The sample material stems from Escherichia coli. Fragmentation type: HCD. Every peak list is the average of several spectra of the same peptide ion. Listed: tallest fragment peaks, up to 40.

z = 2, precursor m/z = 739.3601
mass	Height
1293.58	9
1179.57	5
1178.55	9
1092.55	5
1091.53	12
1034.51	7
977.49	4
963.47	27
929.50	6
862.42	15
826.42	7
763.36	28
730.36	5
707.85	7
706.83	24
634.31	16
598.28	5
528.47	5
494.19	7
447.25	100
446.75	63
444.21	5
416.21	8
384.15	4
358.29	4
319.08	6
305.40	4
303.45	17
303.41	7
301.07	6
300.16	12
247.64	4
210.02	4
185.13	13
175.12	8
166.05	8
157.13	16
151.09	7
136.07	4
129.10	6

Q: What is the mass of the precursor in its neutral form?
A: Neutral mass = 2 × (m/z − 1.00728) = 1476.706 Da.

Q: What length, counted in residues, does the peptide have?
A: Length: 16 residues.

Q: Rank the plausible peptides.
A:
- IADSGATVEGTNASGK [0.99]

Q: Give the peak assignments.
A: 129.10 (y1-H2O) | 157.13 (a2) | 185.13 (b2) | 300.16 (b3) | 416.21 (a5) | 444.21 (b5) | 598.28 (b7-H2O) | 634.31 (y7) | 730.36 (precursor-H2O^2) | 763.36 (y8) | 862.42 (y9) | 963.47 (y10) | 1034.51 (y11) | 1091.53 (y12) | 1178.55 (y13) | 1179.57 (y13+i) | 1293.58 (y14)